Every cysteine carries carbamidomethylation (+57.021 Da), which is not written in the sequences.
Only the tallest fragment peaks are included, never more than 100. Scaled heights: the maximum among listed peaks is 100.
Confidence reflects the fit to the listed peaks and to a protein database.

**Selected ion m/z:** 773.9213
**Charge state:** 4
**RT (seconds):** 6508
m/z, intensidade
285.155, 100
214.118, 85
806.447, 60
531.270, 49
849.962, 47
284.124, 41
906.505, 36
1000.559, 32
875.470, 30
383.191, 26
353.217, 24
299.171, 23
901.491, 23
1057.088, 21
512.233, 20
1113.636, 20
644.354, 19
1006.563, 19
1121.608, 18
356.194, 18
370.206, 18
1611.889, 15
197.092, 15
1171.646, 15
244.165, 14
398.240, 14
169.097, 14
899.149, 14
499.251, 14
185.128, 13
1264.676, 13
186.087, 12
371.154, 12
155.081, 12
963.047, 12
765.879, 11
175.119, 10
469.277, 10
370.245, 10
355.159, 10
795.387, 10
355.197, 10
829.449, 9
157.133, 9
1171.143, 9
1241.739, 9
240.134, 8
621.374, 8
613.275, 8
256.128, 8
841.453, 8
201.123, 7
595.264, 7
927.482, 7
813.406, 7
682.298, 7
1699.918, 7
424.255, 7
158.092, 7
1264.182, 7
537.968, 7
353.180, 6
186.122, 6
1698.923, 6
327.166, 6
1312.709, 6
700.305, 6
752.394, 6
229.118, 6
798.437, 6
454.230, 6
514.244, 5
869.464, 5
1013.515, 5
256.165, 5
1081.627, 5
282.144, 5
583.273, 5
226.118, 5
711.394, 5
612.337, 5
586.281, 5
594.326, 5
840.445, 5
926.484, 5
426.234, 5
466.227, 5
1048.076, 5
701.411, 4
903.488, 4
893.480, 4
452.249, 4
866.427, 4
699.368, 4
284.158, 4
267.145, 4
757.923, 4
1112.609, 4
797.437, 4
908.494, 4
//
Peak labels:
155.081: int PG
157.133: int AI-CO
158.092: y(1)-NH3
169.097: int AP
175.119: y(1)
185.128: int AI
186.087: int NA
186.122: a(2)
197.092: b(2)-NH3
201.123: int SI
214.118: b(2)
226.118: int APG
229.118: int EV
256.128: int PGT
256.165: int AIA
267.145: b(3)-H2O
284.124: int PGE
285.155: b(3)
299.171: int NAI
353.217: int AIAP
355.159: int APGE
355.197: int LSPG
370.206: int NAIA
370.245: a(4)
371.154: int PGTD
383.191: int PGEV
398.240: b(4)
452.249: b(5)-NH3
469.277: b(5)
499.251: int PGTDK
512.233: int PGEVE
514.244: y(4)-NH3
531.270: y(4)
537.968: y(14)^3
612.337: int PGTDKI
621.374: y(10)^2
644.354: y(5)
752.394: b(8)
757.923: y(13)^2
797.437: y(14)-H2O^2
806.447: y(14)^2
841.453: y(15)-NH3^2
849.962: y(15)^2
875.470: y(24)^3
899.149: y(25)^3
901.491: y(7)
906.505: y(16)^2
963.047: y(17)^2
1000.559: y(8)
1006.563: y(18)^2
1048.076: y(19)-H2O^2
1057.088: y(19)^2
1112.609: y(20)-H2O^2
1113.636: y(9)
1121.608: y(20)^2
1171.143: y(21)^2
1171.646: y(21)^2 isotope
1241.739: y(10)
1264.182: y(23)^2
1264.676: y(23)^2 isotope
1312.709: y(24)^2
1611.889: y(14)
1698.923: y(15)
1699.918: y(15) isotope
Proposed sequence: VNAIAPGEVETSILSPGTDKIVEKLPMQR (99%)
Modified residues: none | Formula: C135H230N36O44S | Monoisotopic mass: 3091.6587 Da | Precursor error: -0.9 ppm | Backbone bonds with an ion: 21 of 28

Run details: Species listed for the study: Alteromonas macleodii and Ruegeria pomeroyi DSS-3. The sample: strain: DSS-3; material: cells; medium: acetate. Proteins were proteolysed with trypsin. Note that the instrument was Orbitrap Fusion.